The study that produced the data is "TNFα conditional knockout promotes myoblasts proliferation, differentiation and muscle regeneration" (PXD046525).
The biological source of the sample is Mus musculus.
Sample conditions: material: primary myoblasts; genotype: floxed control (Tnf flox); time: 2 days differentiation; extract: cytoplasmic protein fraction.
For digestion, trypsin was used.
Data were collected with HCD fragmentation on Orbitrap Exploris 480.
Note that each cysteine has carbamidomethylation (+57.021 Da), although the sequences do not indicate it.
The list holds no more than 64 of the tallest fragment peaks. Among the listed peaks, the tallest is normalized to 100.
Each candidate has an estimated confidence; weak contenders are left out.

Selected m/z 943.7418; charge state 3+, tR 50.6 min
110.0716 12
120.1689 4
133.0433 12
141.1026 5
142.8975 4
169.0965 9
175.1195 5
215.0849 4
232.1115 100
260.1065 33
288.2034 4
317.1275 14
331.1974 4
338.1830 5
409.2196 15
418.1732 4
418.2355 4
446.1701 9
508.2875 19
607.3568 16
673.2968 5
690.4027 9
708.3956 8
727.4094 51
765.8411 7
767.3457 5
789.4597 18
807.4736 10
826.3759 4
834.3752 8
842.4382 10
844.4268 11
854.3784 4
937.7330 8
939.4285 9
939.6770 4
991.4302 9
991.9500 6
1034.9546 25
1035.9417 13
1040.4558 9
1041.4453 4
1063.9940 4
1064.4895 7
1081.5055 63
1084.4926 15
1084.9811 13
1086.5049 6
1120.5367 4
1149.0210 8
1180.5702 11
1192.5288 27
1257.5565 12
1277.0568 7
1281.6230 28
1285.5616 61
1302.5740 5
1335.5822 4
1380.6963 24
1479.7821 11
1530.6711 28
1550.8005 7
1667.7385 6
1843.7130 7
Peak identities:
175.1195: y1
288.2034: y2
727.4094: y6
842.4382: y7
1086.5049: y9
1302.5740: y11
1530.6711: y13
765.8411: y13²⁺
1667.7385: y14
834.3752: y14²⁺
991.4302: y16²⁺
1034.9546: y17²⁺
1084.4926: y18²⁺
1149.0210: y19²⁺
1192.5288: y20²⁺
1285.5616: y22²⁺
260.1065: b2
317.1275: b3
446.1701: b4
1277.0568: y22-NH3²⁺
133.0433: a1
232.1115: a2
418.1732: a4
937.7330: p-H2O³⁺
110.0716: immonium H
Proposed peptides:
* CVGESEVSWQHPMSEEDDPNVEIR (almost certain)
Elemental formula: C117H177N33O45S2; Calculated mass: 2828.2018 Da; Share of listed intensity explained: 54%; Backbone bonds with an ion: 15 of 23; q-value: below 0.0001; From protein: Platelet-derived growth factor receptor alpha (Pdgfra, P26618); Location: 49-72; Taxon: Mus musculus; Observed mass: 2828.204 Da; Order not fixed by the main ion series: C1-V2, W9-Q10, P12-M13, S14-E15, E16-D17, P19-E22